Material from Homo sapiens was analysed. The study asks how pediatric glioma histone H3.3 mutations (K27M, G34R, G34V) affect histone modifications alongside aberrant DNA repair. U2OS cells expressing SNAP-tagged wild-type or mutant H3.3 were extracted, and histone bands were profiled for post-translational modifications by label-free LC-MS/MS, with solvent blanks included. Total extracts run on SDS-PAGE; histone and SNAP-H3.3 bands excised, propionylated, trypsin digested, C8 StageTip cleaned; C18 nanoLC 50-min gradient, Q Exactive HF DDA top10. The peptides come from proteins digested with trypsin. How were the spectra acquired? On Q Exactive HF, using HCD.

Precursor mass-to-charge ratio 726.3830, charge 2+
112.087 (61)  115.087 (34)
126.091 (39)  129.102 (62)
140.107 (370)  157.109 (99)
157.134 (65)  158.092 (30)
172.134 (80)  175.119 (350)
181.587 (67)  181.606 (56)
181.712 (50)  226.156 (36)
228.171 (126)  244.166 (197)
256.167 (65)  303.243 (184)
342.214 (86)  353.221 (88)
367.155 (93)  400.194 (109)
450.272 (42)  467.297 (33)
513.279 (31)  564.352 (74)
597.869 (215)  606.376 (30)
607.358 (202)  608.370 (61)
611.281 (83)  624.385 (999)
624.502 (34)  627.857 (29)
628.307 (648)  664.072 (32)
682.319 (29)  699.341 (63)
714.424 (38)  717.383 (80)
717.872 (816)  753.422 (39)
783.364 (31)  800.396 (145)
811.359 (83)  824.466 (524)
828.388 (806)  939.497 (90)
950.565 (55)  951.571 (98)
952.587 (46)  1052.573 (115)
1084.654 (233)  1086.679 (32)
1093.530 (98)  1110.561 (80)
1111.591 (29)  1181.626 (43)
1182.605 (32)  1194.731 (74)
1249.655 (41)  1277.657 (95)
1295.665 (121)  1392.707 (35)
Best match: RNEIDAEPPAK[Propionyl]R [good]
Elemental formula: C61H102N20O21
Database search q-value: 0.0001
Organism: Homo sapiens
Stretches of unproven order: P8-A10
Annotation: {"y5": 624.385, "p-NH3++": 717.872, "b7": 828.388, "b5": 628.307, "y7": 824.466, "y1": 175.119, "y5-NH3": 607.358, "a7": 800.396, "AK[Propionyl]-CO internal": 228.171, "y11": 1295.665, "y9": 1052.573, "b3": 400.194, "y1-H2O": 157.109, "b10": 1093.530, "b11": 1277.657, "y8": 939.497, "PAK[Propionyl] internal": 353.221, "y2-NH3": 342.214, "b5-NH3": 611.281, "b7-NH3": 811.359, "p-H2O++": 717.383, "AK[Propionyl] internal": 256.167, "b6": 699.341, "Imm-R-NH3": 112.087, "y10": 1181.626, "PPAK[Propionyl] internal": 450.272, "a11": 1249.655, "y6": 753.422, "b4": 513.279, "y1-NH3": 158.092, "b6-NH3": 682.319}